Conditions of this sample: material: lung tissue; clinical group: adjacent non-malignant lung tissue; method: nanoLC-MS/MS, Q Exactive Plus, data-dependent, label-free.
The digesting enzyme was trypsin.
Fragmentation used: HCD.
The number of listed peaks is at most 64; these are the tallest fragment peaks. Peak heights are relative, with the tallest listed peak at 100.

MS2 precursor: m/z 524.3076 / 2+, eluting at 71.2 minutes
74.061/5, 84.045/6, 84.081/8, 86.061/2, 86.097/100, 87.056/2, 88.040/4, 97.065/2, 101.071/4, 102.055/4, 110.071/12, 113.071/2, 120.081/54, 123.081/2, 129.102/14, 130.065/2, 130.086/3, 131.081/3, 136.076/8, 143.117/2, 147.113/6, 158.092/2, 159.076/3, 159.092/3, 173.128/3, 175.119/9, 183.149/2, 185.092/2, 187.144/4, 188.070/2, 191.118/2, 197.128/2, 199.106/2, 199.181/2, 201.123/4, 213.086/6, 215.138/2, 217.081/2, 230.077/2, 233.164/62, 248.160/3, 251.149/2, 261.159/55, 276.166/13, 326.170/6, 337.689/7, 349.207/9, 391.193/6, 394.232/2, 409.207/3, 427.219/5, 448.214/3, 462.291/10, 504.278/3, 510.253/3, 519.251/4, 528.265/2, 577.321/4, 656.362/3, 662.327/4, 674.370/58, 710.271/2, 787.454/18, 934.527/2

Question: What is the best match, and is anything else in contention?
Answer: LFIPN(+0.98)ITTK, confident, 99%

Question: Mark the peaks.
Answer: 74.061 -> Imm-T, 84.081 -> Imm-K-NH3, 86.097 -> Imm-L/I, 120.081 -> Imm-F, 129.102 -> y1-H2O, 130.086 -> y1-NH3, 147.113 -> y1, 185.092 -> PN(+0.98)-CO internal, 187.144 -> IT-CO internal, 197.128 -> IT-H2O internal, 213.086 -> PN(+0.98) internal, 215.138 -> IT internal, 233.164 -> a2, 248.160 -> y2, 261.159 -> b2, 326.170 -> IPN(+0.98) internal, 337.689 -> y6++, 349.207 -> y3, 394.232 -> y7++, 427.219 -> PN(+0.98)IT internal, 462.291 -> y4, 528.265 -> PN(+0.98)ITT internal, 577.321 -> y5, 656.362 -> y6-H2O, 674.370 -> y6, 787.454 -> y7, 934.527 -> y8

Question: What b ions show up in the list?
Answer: b2.

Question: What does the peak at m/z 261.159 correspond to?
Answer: The ion observed at m/z 261.159 is b2. It represents the first 2 residues (LF), charge 1+.

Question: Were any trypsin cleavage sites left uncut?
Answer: No.

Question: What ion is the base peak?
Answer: m/z 86.097 is labelled Imm-L/I, which refers to the immonium ion of leucine or isoleucine.